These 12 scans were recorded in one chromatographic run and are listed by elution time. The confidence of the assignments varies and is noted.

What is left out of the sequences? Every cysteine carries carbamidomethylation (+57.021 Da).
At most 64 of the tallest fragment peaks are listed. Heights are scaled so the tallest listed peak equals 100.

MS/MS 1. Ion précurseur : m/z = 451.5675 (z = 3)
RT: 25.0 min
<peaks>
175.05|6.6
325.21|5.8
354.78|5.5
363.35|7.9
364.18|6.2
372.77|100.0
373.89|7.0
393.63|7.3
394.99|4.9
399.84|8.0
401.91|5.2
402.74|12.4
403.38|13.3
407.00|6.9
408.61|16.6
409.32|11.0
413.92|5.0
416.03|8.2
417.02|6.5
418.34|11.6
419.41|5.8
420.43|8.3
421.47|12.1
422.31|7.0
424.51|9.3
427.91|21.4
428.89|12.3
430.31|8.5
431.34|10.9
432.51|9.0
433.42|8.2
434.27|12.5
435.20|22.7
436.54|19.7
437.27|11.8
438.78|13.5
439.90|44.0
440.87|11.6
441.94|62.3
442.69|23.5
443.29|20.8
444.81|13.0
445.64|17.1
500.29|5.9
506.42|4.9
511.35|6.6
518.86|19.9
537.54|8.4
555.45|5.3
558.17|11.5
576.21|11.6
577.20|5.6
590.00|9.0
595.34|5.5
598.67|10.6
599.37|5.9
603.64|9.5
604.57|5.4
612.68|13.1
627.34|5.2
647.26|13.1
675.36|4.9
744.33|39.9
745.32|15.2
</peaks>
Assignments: {"y5": 627.34, "y9^2": 518.86, "y10^2 +C": 598.67, "b4": 511.35, "b9^2": 555.45, "prec-18^3": 445.64}
Call: [+27.9949]-KCGHTNNLRPK (long shot); else K[+27.9949]CGHTNNLRPK (long shot)
The fragments leave the site open.

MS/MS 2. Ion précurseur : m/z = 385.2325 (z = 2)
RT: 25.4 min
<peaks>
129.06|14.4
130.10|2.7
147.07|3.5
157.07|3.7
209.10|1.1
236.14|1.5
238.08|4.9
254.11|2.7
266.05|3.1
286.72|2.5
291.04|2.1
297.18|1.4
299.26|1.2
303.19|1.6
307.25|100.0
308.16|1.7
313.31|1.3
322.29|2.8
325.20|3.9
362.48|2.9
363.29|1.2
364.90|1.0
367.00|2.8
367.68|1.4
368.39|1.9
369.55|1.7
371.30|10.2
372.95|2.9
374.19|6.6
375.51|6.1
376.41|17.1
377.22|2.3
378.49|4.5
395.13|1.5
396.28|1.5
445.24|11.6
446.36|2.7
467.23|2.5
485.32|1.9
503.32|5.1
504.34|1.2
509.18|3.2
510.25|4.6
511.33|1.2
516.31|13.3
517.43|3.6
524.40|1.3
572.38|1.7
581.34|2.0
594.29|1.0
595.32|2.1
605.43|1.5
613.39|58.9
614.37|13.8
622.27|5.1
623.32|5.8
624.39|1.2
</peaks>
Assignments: {"y1 +K": 147.07, "y4 +AGV": 374.19, "y5 +A": 445.24, "y6 +A": 516.31, "y7 +P": 613.39, "y7^2": 307.25, "b1 +[+27.9949]-K": 157.07, "b2 +P": 254.11, "b3 +A": 325.20, "b5 +AA": 467.23, "b7 +GV": 623.32, "a1 or y1-18": 129.06, "prec-18^2": 376.41, "y5 isotope": 446.36, "y6 isotope": 517.43, "y7 isotope": 614.37, "b7 isotope": 624.39}
Call: [+27.9949]-KPAAAGVK (very likely)

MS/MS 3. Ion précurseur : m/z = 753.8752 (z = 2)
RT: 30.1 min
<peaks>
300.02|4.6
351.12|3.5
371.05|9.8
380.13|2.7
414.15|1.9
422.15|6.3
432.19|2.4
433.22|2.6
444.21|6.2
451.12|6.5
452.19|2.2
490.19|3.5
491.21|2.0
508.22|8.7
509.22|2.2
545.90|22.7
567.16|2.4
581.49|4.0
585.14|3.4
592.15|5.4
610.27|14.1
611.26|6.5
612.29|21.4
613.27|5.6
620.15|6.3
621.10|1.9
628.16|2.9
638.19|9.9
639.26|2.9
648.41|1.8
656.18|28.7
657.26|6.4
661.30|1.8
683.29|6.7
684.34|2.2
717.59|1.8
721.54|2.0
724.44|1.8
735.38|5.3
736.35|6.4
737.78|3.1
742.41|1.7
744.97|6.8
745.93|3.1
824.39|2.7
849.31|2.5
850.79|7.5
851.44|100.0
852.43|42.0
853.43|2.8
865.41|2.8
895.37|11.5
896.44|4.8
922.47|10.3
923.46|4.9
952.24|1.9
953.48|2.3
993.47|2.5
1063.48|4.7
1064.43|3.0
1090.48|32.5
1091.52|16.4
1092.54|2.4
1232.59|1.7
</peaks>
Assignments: {"y4": 444.21, "y6 +PA": 612.29, "y7 +A": 683.29, "y9 +PA": 851.44, "y10 +A": 922.47, "y11 +A": 993.47, "y12 +P": 1090.48, "y12^2": 545.90, "b6": 585.14, "b7 +A": 656.18, "b9 +PA": 824.39, "b10 +A": 895.37, "b12 +PA": 1063.48, "y8-18": 736.35, "b6-18": 567.16, "b7-18": 638.19, "b8-18": 735.38, "a7": 628.16, "prec-18^2": 744.97, "y6 isotope": 613.27, "b7 isotope": 657.26, "y7 isotope": 684.34, "y9 isotope": 852.43, "b10 isotope": 896.44, "y10 isotope": 923.46, "b12 isotope": 1064.43, "y12 isotope": 1091.52}
Call: [+27.9949]-SETAPAAPAAPAPAEK (likely); else S[+27.9949]ETAPAAPAAPAPAEK (long shot); else SET[+27.9949]APAAPAAPAPAEK (long shot)
The fragments leave the site open.

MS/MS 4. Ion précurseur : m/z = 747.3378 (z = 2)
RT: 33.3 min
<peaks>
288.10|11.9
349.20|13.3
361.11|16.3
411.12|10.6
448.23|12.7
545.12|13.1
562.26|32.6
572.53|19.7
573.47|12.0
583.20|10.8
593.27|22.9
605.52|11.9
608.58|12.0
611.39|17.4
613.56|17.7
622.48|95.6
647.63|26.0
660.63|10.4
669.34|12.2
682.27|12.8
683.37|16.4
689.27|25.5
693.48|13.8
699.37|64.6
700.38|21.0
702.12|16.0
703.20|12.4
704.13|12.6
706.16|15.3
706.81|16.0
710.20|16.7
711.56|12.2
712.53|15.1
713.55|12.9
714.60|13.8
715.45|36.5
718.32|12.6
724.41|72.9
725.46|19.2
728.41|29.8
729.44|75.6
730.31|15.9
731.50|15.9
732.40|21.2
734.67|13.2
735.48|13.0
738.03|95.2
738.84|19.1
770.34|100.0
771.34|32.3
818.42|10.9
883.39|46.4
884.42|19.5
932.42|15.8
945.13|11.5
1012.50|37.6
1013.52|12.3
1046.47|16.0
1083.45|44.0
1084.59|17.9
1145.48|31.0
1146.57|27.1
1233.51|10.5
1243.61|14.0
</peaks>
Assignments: {"y3 +SS[+27.9949]K": 349.20, "y4 +V": 448.23, "y5 +N": 562.26, "y6 +H": 699.37, "y7 +A": 770.34, "y8 +I": 883.39, "y9 +E": 1012.50, "y10 +A": 1083.45, "y11 +C": 1243.61, "y11^2": 622.48, "b3 +SYC": 411.12, "b6 +AEI": 724.41, "b8 +AH": 932.42, "b9 +N": 1046.47, "b10 +V": 1145.48, "y6-17": 682.27, "b5-18": 593.27, "a5": 583.20, "prec-18^2": 738.03, "y6 isotope": 700.38, "b6 isotope": 725.46, "y7 isotope": 771.34, "y8 isotope": 884.42, "y9 isotope": 1013.52, "y10 isotope": 1084.59, "b10 isotope": 1146.57}
Call: SYCAEIAHNVSS[+27.9949]K (toss-up); else SYCAEIAHNVS[+27.9949]SK (toss-up)
The fragments leave the site open.

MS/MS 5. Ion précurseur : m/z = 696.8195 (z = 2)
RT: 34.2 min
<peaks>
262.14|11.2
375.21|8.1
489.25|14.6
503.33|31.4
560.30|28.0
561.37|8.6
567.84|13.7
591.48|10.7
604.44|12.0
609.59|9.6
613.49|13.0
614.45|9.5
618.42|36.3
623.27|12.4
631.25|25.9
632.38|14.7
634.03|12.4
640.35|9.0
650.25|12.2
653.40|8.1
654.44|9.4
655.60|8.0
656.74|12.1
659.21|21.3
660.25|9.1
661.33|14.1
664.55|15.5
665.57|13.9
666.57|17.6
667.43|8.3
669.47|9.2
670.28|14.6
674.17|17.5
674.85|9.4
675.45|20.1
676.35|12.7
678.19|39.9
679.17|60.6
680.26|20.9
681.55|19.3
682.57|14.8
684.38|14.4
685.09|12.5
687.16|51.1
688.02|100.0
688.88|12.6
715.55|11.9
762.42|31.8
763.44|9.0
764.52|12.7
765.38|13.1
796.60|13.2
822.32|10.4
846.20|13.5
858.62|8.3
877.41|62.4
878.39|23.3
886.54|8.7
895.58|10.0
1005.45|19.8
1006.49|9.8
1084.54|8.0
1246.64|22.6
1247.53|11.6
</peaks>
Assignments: {"y2 +DK": 262.14, "y3 +L": 375.21, "y4 +N": 489.25, "y6 +CL": 762.42, "y7 +D": 877.41, "y8 +K": 1005.45, "y8^2": 503.33, "y9^2 +E": 567.84, "y10^2 +T": 618.42, "b5": 631.25, "b10": 1246.64, "prec-18^2": 688.02, "y6 isotope": 763.44, "y7 isotope": 878.39, "y8 isotope": 1006.49, "b10 isotope": 1247.53}
Call: [+27.9949]-ETEKDCLNLDK (likely); else ET[+27.9949]EKDCLNLDK (long shot)
The fragments leave the site open.

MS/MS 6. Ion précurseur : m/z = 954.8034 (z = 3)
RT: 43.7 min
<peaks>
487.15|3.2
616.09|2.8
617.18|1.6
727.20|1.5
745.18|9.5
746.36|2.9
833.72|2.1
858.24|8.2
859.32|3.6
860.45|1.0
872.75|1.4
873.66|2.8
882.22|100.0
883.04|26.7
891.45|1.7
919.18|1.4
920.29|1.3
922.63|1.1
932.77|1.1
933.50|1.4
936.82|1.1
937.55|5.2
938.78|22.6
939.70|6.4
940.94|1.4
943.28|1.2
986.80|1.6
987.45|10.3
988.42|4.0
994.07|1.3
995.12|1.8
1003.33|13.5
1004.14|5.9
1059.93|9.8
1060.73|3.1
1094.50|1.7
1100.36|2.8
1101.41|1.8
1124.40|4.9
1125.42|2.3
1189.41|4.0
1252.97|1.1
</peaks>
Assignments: {"y17^2": 882.22, "y18^2 +I": 938.78, "y19^2 +E": 1003.33, "y20^2 +L": 1059.93, "b4": 487.15, "b5 +E": 616.09, "b6 +E": 745.18, "b7 +L": 858.24, "b8 +E": 987.45, "b9 +I": 1100.36, "b6 isotope": 746.36, "b7 isotope": 859.32, "b8 isotope": 988.42, "b9 isotope": 1101.41}
Call: [+27.9949]-EAEEEELEIPPQYQAGGSGIHRPVAK (toss-up)

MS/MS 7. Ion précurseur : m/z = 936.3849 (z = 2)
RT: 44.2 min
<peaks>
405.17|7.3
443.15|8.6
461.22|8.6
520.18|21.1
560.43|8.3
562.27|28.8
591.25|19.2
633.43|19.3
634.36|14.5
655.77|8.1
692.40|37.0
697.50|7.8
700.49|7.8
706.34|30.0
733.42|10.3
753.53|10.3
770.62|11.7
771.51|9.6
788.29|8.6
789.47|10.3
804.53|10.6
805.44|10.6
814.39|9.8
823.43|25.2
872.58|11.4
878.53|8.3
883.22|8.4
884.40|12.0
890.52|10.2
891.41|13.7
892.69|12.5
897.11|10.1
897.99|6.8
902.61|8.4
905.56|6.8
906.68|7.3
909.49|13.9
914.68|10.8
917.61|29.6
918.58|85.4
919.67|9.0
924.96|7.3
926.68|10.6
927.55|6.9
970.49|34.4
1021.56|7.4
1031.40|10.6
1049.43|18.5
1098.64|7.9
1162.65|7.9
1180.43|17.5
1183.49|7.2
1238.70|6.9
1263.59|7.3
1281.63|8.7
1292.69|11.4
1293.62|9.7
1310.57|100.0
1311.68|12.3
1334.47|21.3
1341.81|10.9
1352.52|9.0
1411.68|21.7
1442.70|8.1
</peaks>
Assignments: {"y3 +ETR": 405.17, "y4 +D": 520.18, "y5 +A": 591.25, "y6 +T": 692.40, "y7 +M": 823.43, "y8 +F": 970.49, "y9 +Q": 1098.64, "y11 +PD": 1310.57, "y11^2": 655.77, "y12 +T": 1411.68, "y12^2": 706.34, "y14^2 +SE": 814.39, "b4": 461.22, "b5 +T": 562.27, "b9": 1049.43, "b10 +M": 1180.43, "b11 +T": 1281.63, "b12 +A": 1352.52, "y12-18^2": 697.50, "b4-18": 443.15, "b8-18": 884.40, "b9-18": 1031.40, "b10-18": 1162.65, "b11-18": 1263.59, "b12-18": 1334.47, "a9": 1021.56, "y7-18 or y14-18^2": 805.44, "y11 isotope": 1311.68}
Call: [+27.9949]-ESSETPDQFMTADETR (likely); else ES[+27.9949]SETPDQFMTADETR (long shot)
The fragments leave the site open.

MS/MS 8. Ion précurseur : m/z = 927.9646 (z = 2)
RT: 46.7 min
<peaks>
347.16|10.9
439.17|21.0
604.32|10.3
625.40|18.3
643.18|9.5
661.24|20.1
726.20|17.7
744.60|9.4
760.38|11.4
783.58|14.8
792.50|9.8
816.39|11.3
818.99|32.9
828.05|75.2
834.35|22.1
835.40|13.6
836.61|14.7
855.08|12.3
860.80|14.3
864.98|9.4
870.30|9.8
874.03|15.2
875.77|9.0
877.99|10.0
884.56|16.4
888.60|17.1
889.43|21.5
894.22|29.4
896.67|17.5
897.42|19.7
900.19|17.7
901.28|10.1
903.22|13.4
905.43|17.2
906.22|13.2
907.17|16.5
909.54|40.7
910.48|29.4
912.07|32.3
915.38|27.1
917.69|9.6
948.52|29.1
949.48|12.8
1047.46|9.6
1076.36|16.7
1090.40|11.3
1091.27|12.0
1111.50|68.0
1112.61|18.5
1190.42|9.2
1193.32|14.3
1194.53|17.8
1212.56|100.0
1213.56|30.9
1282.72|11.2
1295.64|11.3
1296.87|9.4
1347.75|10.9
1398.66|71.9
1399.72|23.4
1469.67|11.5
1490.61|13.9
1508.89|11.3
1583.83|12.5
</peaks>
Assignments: {"y3 +TVK": 347.16, "y6 +SAV": 604.32, "y8 +TT[+27.9949]": 834.35, "y9 +N": 948.52, "y10 +Y": 1111.50, "y11 +T": 1212.56, "y12 +W": 1398.66, "y13 +A": 1469.67, "y15 +GG": 1583.83, "y15^2": 792.50, "y16^2 +A": 828.05, "b7": 643.18, "y8-18": 816.39, "y11-18": 1194.53, "y16-18^2": 818.99, "b6-18": 439.17, "b9-18": 889.43, "b15-18": 1490.61, "y8 isotope": 835.40, "y9 isotope": 949.48, "y10 isotope": 1112.61, "y11 isotope": 1213.56, "y12 isotope": 1399.72}
Call: TVAGGAWTYNTT[+27.9949]SAVTVK (toss-up); else TVAGGAWTYNT[+27.9949]TSAVTVK (toss-up); else TVAGGAWTYNTTS[+27.9949]AVTVK (long shot)
The fragments leave the site open.

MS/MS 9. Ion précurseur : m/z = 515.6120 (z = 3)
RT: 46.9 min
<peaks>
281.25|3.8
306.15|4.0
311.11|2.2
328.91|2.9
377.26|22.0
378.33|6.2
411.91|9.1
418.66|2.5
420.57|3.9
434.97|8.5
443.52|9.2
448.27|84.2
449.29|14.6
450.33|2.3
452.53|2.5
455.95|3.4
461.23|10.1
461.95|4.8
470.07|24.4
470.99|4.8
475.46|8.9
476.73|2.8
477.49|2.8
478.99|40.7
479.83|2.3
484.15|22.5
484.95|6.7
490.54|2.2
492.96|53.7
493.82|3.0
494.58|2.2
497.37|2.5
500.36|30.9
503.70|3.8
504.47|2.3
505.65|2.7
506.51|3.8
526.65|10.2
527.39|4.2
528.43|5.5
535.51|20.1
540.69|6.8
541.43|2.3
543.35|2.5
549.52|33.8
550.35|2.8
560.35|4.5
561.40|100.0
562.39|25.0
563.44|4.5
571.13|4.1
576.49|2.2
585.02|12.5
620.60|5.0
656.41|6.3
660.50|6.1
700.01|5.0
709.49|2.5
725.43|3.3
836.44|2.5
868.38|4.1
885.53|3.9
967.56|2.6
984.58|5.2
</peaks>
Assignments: {"y2 +MR": 306.15, "y3 +A": 377.26, "y4 +A": 448.27, "y5 +L": 561.40, "y6 +V": 660.50, "b5": 656.41, "b7 +S[+27.9949]N": 885.53, "b7^2": 443.52, "b8 +V": 984.58, "b8^2": 492.96, "b9^2 +L": 549.52, "b10^2 +A": 585.02, "b8-18^2 or b8-17^2": 484.15, "y3 isotope": 378.33, "y4 isotope": 449.29, "y5 isotope": 562.39}
Call: KREELS[+27.9949]NVLAAMR (likely); else [+27.9949]-KREELSNVLAAMR (long shot)
The fragments leave the site open.

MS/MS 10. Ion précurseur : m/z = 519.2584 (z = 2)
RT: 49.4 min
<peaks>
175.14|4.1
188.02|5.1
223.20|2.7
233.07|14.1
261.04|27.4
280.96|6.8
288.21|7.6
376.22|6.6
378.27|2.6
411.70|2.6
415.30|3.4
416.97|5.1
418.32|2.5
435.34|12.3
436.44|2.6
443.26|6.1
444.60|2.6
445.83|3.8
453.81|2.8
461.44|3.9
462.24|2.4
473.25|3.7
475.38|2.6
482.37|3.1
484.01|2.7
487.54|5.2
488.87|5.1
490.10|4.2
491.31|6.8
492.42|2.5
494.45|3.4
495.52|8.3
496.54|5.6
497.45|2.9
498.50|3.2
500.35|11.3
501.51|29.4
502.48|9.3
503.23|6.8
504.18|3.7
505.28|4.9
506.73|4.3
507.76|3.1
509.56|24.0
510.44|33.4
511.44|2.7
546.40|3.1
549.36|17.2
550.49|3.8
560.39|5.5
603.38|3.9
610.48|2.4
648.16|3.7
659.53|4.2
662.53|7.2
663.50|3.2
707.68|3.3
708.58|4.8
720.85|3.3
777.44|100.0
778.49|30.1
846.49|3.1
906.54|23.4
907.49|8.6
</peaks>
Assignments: {"y1 +R": 175.14, "y2 +I": 288.21, "y3 +F": 435.34, "y4 +N": 549.36, "y5 +L": 662.53, "y6 +S[+27.9949]": 777.44, "y7 +E": 906.54, "b2 +ME": 261.04, "b3 +S[+27.9949]": 376.22, "b5 +LN": 603.38, "y3-17": 418.32, "b7-17": 846.49, "a2": 233.07, "prec-18^2": 510.44, "y3 isotope": 436.44, "y4 isotope": 550.49, "y5 isotope": 663.50, "y6 isotope": 778.49, "y7 isotope": 907.49}
Call: MES[+27.9949]LNFIR (very likely)

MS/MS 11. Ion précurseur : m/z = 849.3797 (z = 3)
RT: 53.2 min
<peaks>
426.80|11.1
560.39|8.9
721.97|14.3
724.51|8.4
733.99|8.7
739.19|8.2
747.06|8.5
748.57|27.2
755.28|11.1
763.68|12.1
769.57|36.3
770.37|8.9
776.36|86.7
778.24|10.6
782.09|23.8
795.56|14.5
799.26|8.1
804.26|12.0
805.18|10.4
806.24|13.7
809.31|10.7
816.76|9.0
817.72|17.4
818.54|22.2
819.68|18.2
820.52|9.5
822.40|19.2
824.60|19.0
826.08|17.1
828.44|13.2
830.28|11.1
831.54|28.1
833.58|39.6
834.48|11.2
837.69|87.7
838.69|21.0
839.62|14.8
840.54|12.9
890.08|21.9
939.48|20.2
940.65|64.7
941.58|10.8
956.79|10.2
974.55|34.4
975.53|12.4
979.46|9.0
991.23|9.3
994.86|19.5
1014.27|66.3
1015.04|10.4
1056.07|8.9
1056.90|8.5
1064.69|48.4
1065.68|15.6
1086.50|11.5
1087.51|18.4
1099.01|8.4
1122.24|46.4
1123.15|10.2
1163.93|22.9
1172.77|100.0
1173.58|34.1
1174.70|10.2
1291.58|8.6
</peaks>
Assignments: {"y7": 755.28, "y8^2 +P": 426.80, "y9 +S": 939.48, "y10 +F": 1086.50, "y13^2 +HDQ": 733.99, "y14^2 +A": 769.57, "y15^2 +Q": 833.58, "y16^2 +L": 890.08, "y17^2 +T": 940.65, "y18^2 +F": 1014.27, "y19^2 +T": 1064.69, "y20^2 +D": 1122.24, "y20^3": 748.57, "y21^2 +T": 1172.77, "b14^2": 804.26}
Call: AMTDTFTLQAHDQFSPFSSSS[+27.9949]GR (long shot); else AMTDTFTLQAHDQFSPFSSS[+27.9949]SGR (long shot); else AMTDTFTLQAHDQFSPFS[+27.9949]SSSGR (long shot); else AMTDTFTLQAHDQFSPFSS[+27.9949]SSGR (long shot)
The fragments leave the site open.

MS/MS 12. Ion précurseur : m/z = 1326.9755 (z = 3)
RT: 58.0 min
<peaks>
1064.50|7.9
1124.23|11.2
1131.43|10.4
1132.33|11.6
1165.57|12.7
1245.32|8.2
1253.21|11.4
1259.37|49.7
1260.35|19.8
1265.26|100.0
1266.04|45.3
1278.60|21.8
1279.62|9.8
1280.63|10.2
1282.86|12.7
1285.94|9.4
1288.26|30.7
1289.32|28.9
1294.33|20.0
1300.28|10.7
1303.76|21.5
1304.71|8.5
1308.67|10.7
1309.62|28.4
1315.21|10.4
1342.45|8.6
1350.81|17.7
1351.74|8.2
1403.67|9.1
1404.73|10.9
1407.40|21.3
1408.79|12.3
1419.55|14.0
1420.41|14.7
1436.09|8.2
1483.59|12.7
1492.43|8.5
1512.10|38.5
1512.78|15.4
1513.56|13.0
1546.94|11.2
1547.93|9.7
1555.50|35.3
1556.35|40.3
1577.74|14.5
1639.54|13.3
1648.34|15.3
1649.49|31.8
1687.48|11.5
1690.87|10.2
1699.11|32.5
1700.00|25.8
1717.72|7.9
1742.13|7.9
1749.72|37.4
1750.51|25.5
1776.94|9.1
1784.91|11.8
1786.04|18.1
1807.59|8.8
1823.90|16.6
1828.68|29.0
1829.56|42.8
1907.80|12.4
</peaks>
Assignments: {"y10": 1064.50, "y11 +T": 1165.57, "y12 +L": 1278.60, "y14 +WL": 1577.74, "y27^2": 1483.59, "y28^2 +G": 1512.10, "y29^2 +S": 1555.50, "y31^2 +TW": 1699.11, "y32^2 +T": 1749.72, "y35^3 +HSA": 1265.26, "b13": 1403.67, "b17": 1717.72, "b35^2": 1823.90, "y12 isotope": 1279.62}
Call: NAHSATTWSGQYVGGAEARIN[+0.9840]TQWLLTSGTTEANAWK (long shot); else NAHSATTWSGQYVGGAEARINTQ[+0.9840]WLLTSGTTEANAWK (long shot); else NAHSATTWSGQYVGGAEARINTQWLLTSGTTEANAWK as its M+1 isotope (long shot); else N[+0.9840]AHSATTWSGQYVGGAEARINTQWLLTSGTTEANAWK (long shot)

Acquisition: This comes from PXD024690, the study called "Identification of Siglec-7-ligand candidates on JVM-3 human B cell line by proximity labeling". Source species: Homo sapiens. Proximity labeling was used to identify Siglec-7 counterreceptor proteins on the chronic lymphocytic leukemia B cell line JVM-3. Cells were labeled with peroxidase-complexed wild-type Siglec-7-Fc or the binding-deficient Siglec-7(R124A)-Fc control, and biotinylated proteins were captured and identified by LC-MS/MS. Recorded for this sample: strain: JVM-3; material: cells; treatment: Siglec-7-Fc bait; extract: streptavidin pull-down of proximity-biotinylated proteins. Enzyme used for proteolysis: trypsin. Note that the data were acquired on LTQ Orbitrap Elite with CID fragmentation. Fragment tolerance: 0.5 m/z.